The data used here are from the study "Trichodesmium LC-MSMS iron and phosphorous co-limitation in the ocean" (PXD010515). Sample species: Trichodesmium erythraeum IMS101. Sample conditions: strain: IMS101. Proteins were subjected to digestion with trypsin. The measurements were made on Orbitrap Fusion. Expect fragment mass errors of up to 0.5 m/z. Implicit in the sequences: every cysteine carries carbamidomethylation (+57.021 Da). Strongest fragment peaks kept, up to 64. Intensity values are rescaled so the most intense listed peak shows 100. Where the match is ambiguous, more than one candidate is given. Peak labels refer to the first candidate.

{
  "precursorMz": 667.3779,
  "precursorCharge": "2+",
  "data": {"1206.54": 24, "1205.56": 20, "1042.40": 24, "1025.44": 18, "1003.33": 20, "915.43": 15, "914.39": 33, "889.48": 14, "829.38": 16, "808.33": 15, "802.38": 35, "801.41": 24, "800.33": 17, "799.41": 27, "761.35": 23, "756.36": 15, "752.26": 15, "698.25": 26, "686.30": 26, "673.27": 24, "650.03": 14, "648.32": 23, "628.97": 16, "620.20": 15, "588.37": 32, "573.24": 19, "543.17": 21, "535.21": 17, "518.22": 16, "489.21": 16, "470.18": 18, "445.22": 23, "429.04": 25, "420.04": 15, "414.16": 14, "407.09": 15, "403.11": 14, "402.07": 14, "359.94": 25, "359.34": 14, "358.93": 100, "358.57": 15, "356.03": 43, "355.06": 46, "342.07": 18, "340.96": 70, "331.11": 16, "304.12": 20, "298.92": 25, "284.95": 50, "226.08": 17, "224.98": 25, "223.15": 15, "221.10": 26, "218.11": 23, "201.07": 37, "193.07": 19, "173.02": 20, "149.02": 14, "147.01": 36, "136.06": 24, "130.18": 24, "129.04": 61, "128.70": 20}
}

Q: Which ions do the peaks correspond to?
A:
y1-H2O: 129.04
y2-NH3: 201.07
y1: 147.01
y8: 914.39
y7: 799.41
y6: 686.30
y9: 1042.40
imm(Y): 136.06
y4: 445.22
y2: 218.11
b6: 761.35
b5: 648.32
b8: 1003.33
y10: 1205.56
y5: 573.24
y9-NH3: 1025.44
y7 iso1: 800.33
b4: 535.21
b4-NH3: 518.22
y3: 331.11
a5: 620.20
b3: 420.04
y8 iso1: 915.43
b3-H2O: 402.07
b7: 889.48

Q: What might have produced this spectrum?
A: KYQDILQNLAK
Estimated probability: 99%

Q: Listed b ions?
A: b3, b4, b5, b6, b7 and b8.

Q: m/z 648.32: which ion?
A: The annotation at m/z 648.32 is b5, which stands for the first 5 residues (KYQDI), charge 1+.